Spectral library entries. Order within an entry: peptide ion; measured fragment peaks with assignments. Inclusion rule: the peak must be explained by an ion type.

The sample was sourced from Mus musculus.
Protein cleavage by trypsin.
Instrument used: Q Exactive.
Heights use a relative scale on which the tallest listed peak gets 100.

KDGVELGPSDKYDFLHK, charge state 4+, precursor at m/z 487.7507
529.261 [100%] <b5>
110.072 [76%] <immonium H>
1249.623 [69%] <y10>
129.102 [57%] <y1-18>
1152.560 [56%] <y9>
1306.642 [53%] <y11>
822.414 [35%] <y6>
120.081 [28%] <immonium F>
244.129 [28%] <b2>
284.171 [24%] <y2>
400.220 [22%] <b4>
266.160 [19%] <y2-18>
147.113 [19%] <y1>
102.055 [19%] <immonium E>
659.350 [15%] <y5>
1134.560 [12%] <y9-18>
136.076 [12%] <immonium Y>
1065.532 [11%] <y8>
130.086 [10%] <y1-17>
501.267 [10%] <a5>
601.293 [10%] <b16^3>
511.250 [10%] <b5-18>
401.164 [9%] <internal DGVE>
644.816 [9%] <y11-18^2>
950.505 [9%] <y7>
300.119 [8%] <internal PSD>
372.224 [8%] <a4>
157.097 [8%] <internal GV>
272.123 [8%] <internal DGV>
544.324 [8%] <y4>
215.139 [7%] <internal EL-28>
512.241 [7%] <b5-17>
642.348 [6%] <b6>
171.113 [6%] <internal LG>
804.394 [6%] <y6-18>
382.209 [6%] <b4-18>
397.255 [5%] <y3>
283.140 [5%] <b3-18>
699.362 [4%] <b7>
243.133 [4%] <internal EL>
357.139 [4%] <internal GPSD>
428.210 [4%] <internal PSDK>
251.150 [4%] <internal LH>
P(correct): 99%

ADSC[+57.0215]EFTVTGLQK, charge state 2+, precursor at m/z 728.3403
893.508 [100%] <y8>
746.439 [75%] <y7>
546.324 [69%] <y5>
1022.551 [50%] <y9>
445.277 [37%] <y4>
645.392 [35%] <y6>
258.144 [27%] <y2-17>
187.071 [26%] <b2>
248.070 [21%] <internal SC[+57.0215]>
275.171 [21%] <y2>
133.043 [18%] <immonium C(cam)>
129.102 [16%] <y1-18>
1004.540 [16%] <y9-18>
257.161 [16%] <y2-18>
290.080 [15%] <internal C[+57.0215]E>
147.113 [13%] <y1>
377.112 [11%] <internal SC[+57.0215]E>
1182.576 [10%] <y10>
274.102 [10%] <b3>
159.076 [9%] <a2>
388.255 [9%] <y3>
130.087 [8%] <y1-17>
101.071 [8%] <immonium Q>
120.081 [7%] <immonium F>
416.122 [7%] <b4-18>
262.085 [7%] <internal C[+57.0215]E-28>
400.220 [6%] <internal TGLQ>
102.055 [6%] <immonium E>
220.074 [6%] <internal SC[+57.0215]-28>
256.091 [6%] <b3-18>
272.160 [6%] <internal TGL>
345.086 [6%] <internal DSC[+57.0215]-18>
437.147 [6%] <internal C[+57.0215]EF>
876.483 [6%] <y8-17>
242.150 [5%] <internal LQ>
875.492 [5%] <y8-18>
201.122 [5%] <internal TV>
143.118 [3%] <internal GL-28>
563.178 [3%] <b5>
299.171 [3%] <internal GLQ>
171.113 [3%] <internal GL>
793.281 [3%] <b7-18>
359.192 [3%] <internal TVTG>
249.123 [3%] <internal FT>
434.133 [3%] <b4>
173.128 [2%] <internal TV-28>
363.096 [2%] <internal DSC[+57.0215]>
371.229 [2%] <y3-17>
524.181 [2%] <internal SC[+57.0215]EF>
P(correct): 99%

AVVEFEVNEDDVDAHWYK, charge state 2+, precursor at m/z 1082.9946
171.113 [100%] <b2>
1391.588 [97%] <y11>
704.350 [71%] <y5>
270.181 [69%] <b3>
633.312 [63%] <y4>
229.118 [59%] <internal VE>
1148.496 [53%] <y9>
399.223 [52%] <b4>
143.117 [52%] <a2>
277.117 [48%] <internal EF>
120.081 [47%] <immonium F>
819.376 [44%] <y6>
675.334 [43%] <b6>
496.254 [41%] <y3>
147.112 [34%] <y1>
376.187 [34%] <internal VEF>
1490.662 [33%] <y12>
1033.463 [30%] <y8>
406.158 [28%] <internal EFE>
1374.559 [27%] <y11-17>
1277.546 [25%] <y10>
129.102 [24%] <y1-18>
324.145 [22%] <internal HW>
505.225 [22%] <internal VEFE>
110.071 [21%] <immonium H>
918.445 [21%] <y7>
201.123 [18%] <internal VE-28>
310.175 [18%] <y2>
371.228 [17%] <a4>
249.123 [17%] <internal EF-28>
546.294 [17%] <b5>
130.086 [15%] <y1-17>
259.107 [14%] <internal EF-18>
395.182 [13%] <internal AHW>
136.075 [12%] <immonium Y>
102.055 [12%] <immonium E>
328.186 [12%] <internal VVE>
518.295 [11%] <a5>
801.372 [10%] <y6-18>
1260.519 [8%] <y10-17>
P(correct): 99%

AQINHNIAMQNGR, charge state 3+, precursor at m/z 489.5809
605.281 [100%] <y5>
676.318 [93%] <y6>
903.444 [59%] <y8>
474.240 [43%] <y4>
678.330 [42%] <b6>
789.402 [38%] <y7>
1040.502 [37%] <y9>
763.423 [36%] <a7>
200.103 [32%] <b2>
110.071 [31%] <immonium H>
845.423 [28%] <b8-17>
183.076 [24%] <b2-17>
252.109 [24%] <internal NH>
346.184 [23%] <y3>
479.234 [22%] <internal INHN>
365.191 [18%] <internal INH>
457.215 [17%] <y4-17>
791.414 [17%] <b7>
175.119 [16%] <y1>
862.445 [15%] <b8>
1154.550 [13%] <y10>
1378.668 [13%] <y12-17>
104.053 [12%] <immonium M>
1023.483 [10%] <y9-17>
158.092 [9%] <y1-17>
886.409 [9%] <y8-17>
329.153 [8%] <y3-17>
661.304 [7%] <b6-17>
366.151 [7%] <internal NHN>
232.140 [7%] <y2>
1137.518 [7%] <y10-17>
456.230 [7%] <y4-18>
774.395 [6%] <b7-17>
242.149 [5%] <internal QI>
625.805 [5%] <y11-17^2>
588.257 [5%] <y5-17>
659.295 [5%] <y6-17>
1267.630 [5%] <y11>
650.333 [4%] <a6>
215.114 [4%] <y2-17>
224.114 [4%] <internal NH-28>
260.106 [4%] <internal MQ>
P(correct): 99%

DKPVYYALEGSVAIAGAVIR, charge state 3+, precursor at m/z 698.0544
586.368 [100%] <y6>
770.489 [91%] <y8>
515.330 [91%] <y5>
837.415 [36%] <b7>
136.076 [32%] <immonium Y>
1205.588 [26%] <b11-18>
175.119 [24%] <y1>
1013.614 [18%] <y11>
157.134 [13%] <internal AL-28>
950.499 [13%] <b8>
271.176 [13%] <y2-17>
766.380 [12%] <b6>
185.129 [12%] <internal AL>
102.055 [11%] <immonium E>
226.119 [11%] <b2-18>
869.556 [11%] <y9>
360.192 [10%] <internal PVY>
288.203 [10%] <y2>
197.129 [9%] <internal PV>
594.293 [8%] <internal PVYYA>
1079.536 [8%] <b9>
707.378 [7%] <internal PVYYAL>
244.130 [7%] <b2>
169.133 [7%] <internal PV-28>
458.309 [7%] <y4>
387.271 [6%] <y3>
228.135 [6%] <internal GAV>
1393.685 [6%] <b13>
956.588 [6%] <y10>
185.165 [6%] <internal VI-28>
158.095 [5%] <y1-17>
540.272 [5%] <b9^2>
1062.513 [5%] <b9-17>
213.160 [5%] <internal VI>
523.258 [5%] <internal PVYY>
419.211 [4%] <b7^2>
1142.646 [4%] <y12>
1136.554 [4%] <b10>
171.113 [4%] <internal VA>
242.150 [4%] <internal IAG>
313.188 [4%] <a3>
341.220 [4%] <internal GAVI>
652.831 [3%] <b12-18^2>
398.171 [3%] <internal YYA>
P(correct): 99%